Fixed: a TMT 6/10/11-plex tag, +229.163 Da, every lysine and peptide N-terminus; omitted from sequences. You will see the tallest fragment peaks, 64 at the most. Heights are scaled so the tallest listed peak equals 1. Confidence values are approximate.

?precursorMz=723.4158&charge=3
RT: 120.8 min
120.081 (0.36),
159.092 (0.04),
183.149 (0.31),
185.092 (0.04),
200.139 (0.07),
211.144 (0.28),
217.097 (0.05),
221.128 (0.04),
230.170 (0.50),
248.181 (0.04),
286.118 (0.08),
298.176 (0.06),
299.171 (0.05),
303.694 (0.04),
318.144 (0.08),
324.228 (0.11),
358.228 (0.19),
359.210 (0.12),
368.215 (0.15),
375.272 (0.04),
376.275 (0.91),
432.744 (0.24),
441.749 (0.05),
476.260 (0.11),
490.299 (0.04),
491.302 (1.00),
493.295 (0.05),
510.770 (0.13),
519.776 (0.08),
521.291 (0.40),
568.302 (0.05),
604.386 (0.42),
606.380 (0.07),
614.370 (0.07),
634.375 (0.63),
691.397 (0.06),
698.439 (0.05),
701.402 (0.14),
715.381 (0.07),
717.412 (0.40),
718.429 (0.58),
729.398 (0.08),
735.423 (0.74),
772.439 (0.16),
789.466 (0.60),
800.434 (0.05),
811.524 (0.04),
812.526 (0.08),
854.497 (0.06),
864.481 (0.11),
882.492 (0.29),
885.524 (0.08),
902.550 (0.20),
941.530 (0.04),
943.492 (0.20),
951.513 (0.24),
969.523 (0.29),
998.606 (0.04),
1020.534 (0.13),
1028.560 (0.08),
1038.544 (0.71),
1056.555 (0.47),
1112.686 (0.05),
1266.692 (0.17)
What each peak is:
376.275 y_1 +K
491.302 y_2 +D
604.386 y_3 +I
718.429 y_4 +N
789.466 y_5 +A
902.550 y_6 +L
1112.686 y_8 +PL
717.412 y_11^2 +FSS
358.228 b_1 +Q
521.291 b_2 +Y
634.375 b_3 +I
735.423 b_4 +T
882.492 b_5 +F
969.523 b_6 +S
1056.555 b_7 +S
1266.692 b_9 +PL
701.402 y_4-NH3
772.439 y_5-NH3
885.524 y_6-NH3
998.606 y_7-NH3
864.481 b_5-H2O
951.513 b_6-H2O
1038.544 b_7-H2O
493.295 a_2
606.380 a_3
854.497 a_5
941.530 a_6
1028.560 a_7
183.149 int(PL-CO)
185.092 int(SP)
211.144 int(PL)
298.176 int(SPL)
299.171 int(LAN)
324.228 int(PLL)
120.081 F immonium
230.170 whole tag
Best match: QYITFSSPLLANIDK (high)
Modifications: only the fixed ones; Molecular formula: C95[13C]8H164N20[15N]2O28; Bond coverage: 13 of 14; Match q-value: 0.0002; Protein: NAD(P)H oxidoreductase RTN4IP1, mitochondrial (Rtn4ip1, Q8IPZ3); Protein's organism: Drosophila melanogaster; Observed mass: 2167.226 Da; Order not shown by the fragments: P8-L9

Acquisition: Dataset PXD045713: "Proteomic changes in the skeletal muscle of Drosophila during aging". The sample was taken from Drosophila melanogaster. Conditions of this sample: run type: fraction series; strain: w1118; material: thorax (skeletal muscle), male; mixed conditions: age 1 week and 8 weeks; fraction: 9. The digest was prepared with trypsin. Instrument and fragmentation method: Orbitrap Fusion, HCD.